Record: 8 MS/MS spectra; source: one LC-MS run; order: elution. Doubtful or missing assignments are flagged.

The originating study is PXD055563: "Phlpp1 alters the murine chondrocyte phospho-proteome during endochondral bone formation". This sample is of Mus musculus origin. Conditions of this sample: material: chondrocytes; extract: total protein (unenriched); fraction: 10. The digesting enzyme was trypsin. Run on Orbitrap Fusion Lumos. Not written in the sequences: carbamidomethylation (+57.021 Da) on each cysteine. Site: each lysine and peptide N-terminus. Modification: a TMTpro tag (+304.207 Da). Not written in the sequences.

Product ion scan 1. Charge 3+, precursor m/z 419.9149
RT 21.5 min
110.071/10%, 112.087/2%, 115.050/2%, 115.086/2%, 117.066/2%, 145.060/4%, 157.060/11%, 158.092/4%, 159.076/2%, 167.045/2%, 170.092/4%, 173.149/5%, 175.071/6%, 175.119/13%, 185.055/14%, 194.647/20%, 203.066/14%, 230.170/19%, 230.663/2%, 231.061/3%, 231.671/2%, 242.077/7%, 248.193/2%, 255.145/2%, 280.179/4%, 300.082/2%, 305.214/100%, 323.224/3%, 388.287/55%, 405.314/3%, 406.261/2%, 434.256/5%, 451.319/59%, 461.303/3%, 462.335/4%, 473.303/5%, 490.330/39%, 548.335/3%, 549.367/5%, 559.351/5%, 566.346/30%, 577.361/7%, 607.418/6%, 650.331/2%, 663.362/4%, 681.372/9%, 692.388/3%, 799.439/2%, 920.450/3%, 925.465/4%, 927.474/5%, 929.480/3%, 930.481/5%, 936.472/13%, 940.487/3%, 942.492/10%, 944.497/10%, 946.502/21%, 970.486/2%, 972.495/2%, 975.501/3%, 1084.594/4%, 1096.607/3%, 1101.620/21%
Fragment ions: no ion series assigned
First choice: unidentified

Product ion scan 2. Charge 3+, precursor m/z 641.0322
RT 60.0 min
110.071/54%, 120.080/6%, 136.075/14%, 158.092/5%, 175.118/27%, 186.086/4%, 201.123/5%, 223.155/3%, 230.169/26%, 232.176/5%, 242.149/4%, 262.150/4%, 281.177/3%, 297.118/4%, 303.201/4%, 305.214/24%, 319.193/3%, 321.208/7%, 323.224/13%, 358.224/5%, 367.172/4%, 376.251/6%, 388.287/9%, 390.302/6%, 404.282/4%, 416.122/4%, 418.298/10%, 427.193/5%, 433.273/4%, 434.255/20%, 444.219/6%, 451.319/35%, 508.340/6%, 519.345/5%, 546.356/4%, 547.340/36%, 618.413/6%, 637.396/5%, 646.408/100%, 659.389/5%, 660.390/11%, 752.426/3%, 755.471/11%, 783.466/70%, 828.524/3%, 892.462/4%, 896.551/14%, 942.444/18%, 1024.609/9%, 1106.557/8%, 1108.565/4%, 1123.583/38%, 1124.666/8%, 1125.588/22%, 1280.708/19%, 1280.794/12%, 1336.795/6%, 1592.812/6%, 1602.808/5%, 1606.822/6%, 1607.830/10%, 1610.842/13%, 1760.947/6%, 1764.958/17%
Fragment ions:
y1 +R 175.12
y4 +PGD 444.22
y8 942.44
b1 +L 418.30
y1-17 158.09
y4-17 427.19
a1 390.30
tag ion 305.21
First choice: LKEPQCLPGDR
P(correct): 0.65

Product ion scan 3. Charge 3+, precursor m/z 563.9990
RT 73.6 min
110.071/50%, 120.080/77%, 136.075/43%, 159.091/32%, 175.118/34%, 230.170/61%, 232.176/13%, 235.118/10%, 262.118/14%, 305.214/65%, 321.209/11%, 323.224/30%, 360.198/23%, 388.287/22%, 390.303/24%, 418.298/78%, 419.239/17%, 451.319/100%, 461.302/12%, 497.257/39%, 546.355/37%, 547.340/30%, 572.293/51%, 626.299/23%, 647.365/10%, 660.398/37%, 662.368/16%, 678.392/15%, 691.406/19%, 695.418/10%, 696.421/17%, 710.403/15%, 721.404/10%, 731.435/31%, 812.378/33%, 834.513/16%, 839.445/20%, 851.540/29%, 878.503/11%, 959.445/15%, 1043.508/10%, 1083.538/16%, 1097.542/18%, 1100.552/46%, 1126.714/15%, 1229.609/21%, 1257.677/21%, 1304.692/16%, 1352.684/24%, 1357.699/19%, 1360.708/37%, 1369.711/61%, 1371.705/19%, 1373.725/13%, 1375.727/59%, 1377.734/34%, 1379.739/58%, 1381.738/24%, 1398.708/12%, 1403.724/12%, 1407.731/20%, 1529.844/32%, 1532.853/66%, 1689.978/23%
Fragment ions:
y1 +K 451.32
y4 +PFR 851.54
b1 +I 418.30
b2 +E 547.34
b3 +Y 710.40
b4 +E 839.45
y4-17 834.51
a1 390.30
prec 1689.98
immonium F 120.08
immonium Y 136.08
tag ion 305.21
First choice: IEYEPFRK
P(correct): 0.70

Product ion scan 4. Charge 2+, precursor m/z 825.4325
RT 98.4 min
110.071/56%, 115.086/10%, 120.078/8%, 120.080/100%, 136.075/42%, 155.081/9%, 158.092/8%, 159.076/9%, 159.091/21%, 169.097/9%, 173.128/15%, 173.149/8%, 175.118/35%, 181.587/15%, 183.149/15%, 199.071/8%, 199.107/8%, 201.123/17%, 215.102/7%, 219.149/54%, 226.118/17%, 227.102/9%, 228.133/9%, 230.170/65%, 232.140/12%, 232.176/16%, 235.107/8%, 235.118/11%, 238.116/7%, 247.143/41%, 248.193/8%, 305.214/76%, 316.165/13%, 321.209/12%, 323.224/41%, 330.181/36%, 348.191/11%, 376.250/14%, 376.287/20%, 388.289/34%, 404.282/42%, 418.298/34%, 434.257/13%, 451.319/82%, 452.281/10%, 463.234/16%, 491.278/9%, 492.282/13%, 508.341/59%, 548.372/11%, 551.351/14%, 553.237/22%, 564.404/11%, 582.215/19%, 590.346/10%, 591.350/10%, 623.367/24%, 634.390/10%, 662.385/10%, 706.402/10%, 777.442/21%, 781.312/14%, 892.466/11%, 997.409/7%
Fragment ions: no ion series assigned
First choice: unidentified

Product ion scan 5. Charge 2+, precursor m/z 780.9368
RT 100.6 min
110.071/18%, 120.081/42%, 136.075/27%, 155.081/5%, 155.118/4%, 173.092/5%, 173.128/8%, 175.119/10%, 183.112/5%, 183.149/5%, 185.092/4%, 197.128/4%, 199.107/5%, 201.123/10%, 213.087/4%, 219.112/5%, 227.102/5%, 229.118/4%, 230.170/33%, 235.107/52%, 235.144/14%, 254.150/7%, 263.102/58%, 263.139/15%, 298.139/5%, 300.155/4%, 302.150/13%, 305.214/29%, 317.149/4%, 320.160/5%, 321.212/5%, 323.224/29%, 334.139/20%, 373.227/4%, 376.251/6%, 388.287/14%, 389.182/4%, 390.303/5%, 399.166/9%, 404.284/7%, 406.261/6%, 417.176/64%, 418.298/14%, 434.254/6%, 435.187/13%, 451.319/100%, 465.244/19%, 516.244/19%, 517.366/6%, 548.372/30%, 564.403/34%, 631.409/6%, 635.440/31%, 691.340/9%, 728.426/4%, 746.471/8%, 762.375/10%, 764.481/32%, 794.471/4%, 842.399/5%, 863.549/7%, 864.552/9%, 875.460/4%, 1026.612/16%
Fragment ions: no ion series assigned
First choice: none found

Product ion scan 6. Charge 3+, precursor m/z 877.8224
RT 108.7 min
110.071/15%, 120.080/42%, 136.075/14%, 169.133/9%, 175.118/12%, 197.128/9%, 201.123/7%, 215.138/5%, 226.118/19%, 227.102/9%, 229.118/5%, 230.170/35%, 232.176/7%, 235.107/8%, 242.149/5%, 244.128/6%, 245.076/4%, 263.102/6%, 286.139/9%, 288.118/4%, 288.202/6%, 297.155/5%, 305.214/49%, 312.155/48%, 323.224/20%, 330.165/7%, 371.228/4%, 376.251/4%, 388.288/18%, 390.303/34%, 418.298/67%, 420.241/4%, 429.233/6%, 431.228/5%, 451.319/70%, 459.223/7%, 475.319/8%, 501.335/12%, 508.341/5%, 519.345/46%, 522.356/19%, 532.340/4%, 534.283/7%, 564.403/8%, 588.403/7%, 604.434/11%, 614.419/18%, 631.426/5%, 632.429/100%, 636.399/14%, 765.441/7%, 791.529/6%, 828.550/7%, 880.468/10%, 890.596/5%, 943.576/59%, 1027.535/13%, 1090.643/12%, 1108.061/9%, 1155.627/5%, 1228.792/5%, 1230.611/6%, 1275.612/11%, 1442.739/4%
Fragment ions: no ion series assigned
First choice: no reliable match

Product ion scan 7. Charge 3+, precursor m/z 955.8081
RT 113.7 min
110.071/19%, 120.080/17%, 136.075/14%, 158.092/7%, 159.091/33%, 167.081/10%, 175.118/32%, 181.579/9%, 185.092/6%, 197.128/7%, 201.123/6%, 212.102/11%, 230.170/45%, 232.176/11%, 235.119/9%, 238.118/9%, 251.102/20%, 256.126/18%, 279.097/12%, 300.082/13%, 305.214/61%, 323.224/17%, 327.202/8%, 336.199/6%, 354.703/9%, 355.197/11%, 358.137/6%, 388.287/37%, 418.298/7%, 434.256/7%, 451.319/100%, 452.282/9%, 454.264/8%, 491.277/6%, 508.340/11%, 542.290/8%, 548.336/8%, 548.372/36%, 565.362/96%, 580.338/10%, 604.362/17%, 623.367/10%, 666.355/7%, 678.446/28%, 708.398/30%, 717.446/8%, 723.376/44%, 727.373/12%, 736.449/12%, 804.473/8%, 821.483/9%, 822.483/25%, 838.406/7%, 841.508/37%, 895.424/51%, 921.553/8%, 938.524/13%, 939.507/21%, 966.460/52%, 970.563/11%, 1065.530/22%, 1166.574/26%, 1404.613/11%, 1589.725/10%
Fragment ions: no ion series assigned
First choice: unidentified

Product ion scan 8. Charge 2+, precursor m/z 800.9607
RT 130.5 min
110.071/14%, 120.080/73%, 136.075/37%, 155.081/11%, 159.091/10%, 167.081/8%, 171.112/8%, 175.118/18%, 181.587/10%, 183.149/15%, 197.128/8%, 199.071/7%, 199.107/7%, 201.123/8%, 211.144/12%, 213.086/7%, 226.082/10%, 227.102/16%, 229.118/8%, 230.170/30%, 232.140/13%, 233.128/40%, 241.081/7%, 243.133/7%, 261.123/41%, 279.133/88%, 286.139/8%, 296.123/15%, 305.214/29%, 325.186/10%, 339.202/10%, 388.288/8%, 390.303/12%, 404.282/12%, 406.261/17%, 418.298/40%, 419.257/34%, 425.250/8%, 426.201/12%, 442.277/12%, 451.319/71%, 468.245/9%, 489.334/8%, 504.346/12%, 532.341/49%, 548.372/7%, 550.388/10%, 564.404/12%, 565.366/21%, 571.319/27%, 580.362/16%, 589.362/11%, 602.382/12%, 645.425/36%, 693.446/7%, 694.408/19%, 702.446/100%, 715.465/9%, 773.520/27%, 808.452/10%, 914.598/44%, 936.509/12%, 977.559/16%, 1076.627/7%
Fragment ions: no ion series assigned
First choice: no peptide assigned